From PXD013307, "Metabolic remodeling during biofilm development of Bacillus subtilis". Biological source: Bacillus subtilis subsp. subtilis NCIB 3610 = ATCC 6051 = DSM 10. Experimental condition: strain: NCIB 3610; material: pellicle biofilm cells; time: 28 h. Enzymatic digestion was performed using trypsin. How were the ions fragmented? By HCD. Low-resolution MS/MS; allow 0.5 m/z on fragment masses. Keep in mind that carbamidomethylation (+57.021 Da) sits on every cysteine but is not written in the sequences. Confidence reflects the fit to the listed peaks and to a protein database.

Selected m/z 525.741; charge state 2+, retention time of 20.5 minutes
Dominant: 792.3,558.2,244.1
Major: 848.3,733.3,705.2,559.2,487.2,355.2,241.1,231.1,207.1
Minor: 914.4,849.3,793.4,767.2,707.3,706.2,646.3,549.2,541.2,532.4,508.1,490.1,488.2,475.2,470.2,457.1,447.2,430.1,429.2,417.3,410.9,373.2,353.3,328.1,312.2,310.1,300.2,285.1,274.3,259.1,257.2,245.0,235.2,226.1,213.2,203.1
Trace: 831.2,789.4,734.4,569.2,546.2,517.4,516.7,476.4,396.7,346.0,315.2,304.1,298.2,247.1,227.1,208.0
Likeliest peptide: EESFANEPK
How sure: near certain
Competing matches: nothing close
Calculated mass: 1049.4666 Da
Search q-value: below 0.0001
From protein: Putative lipoprotein YvcA (yvcA, O06965)
Position in protein: 129-137
Taxon: Bacillus subtilis
Precursor neutral mass: 1049.467 Da
Order not shown by the fragments: P8-K9
Identified fragments: 226.1 (y2-H2O), 231.1 (a2), 241.1 (b2-H2O), 244.1 (y2), 259.1 (b2), 328.1 (b3-H2O), 346.0 (b3), 353.3 (y6²⁺), 355.2 (y3-H2O), 373.2 (y3), 396.7 (y7²⁺), 470.2 (y4-NH3), 475.2 (b4-H2O), 487.2 (y4), 488.2 (y4 iso1), 516.7 (p-H2O²⁺), 541.2 (y5-NH3), 546.2 (b5-H2O), 558.2 (y5), 559.2 (y5 iso1), 705.2 (y6), 706.2 (y6 iso1), 789.4 (b7-H2O), 792.3 (y7), 793.4 (y7 iso1)